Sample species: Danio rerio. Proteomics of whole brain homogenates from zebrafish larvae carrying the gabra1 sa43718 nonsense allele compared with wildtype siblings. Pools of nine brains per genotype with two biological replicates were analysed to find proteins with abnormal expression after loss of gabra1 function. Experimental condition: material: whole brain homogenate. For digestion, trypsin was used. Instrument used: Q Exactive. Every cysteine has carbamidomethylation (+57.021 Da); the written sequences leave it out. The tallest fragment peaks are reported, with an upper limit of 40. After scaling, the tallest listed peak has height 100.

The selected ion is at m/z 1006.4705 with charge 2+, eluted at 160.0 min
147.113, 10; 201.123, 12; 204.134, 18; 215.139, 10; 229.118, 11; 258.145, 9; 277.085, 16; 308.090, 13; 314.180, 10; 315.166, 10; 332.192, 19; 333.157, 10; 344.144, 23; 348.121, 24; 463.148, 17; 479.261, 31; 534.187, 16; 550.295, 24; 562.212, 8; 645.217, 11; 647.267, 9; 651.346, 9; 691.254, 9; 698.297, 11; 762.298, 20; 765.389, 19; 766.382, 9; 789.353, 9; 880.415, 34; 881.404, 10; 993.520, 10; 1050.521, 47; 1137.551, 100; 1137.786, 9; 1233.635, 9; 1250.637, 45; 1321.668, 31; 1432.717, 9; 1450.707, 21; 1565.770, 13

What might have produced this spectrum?
VEDAM(+15.99)EAISGLDNTAFQGK [very high, 99%]

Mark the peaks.
ion	m/z
y(11)	1137.551
y(10)	1050.521
y(12)	1250.637
y(8)	880.415
y(4)	479.261
y(13)	1321.668
int(AM(+15.99)E)	348.121
y(5)	550.295
b(3)	344.144
y(14)	1450.707
b(7)	762.298
y(3)	332.192
y(7)	765.389
y(2)	204.134
int(EDAM(+15.99))	463.148
int(M(+15.99)E)	277.085
a(2)	201.123
b(7)-CH4SO	698.297
b(2)	229.118
y(3)-H2O	314.180
int(FQG)	333.157
y(3)-NH3	315.166
y(1)	147.113
b(6)	691.254
y(6)	651.346
y(14)-H2O	1432.717
int(ISG)	258.145
b(5)	562.212

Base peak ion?
The m/z 1137.551 peak is y(11), meaning the last 11 residues (SGLDNTAFQGK), charge 1+.

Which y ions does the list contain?
y1, y2, y3, y4, y5, y6, y7, y8, y10, y11, y12, y13 and y14.

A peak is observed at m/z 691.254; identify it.
mz=691.254; ion=b(6); description=the first 6 residues (VEDAME), charge 1+

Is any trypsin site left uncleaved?
Zero.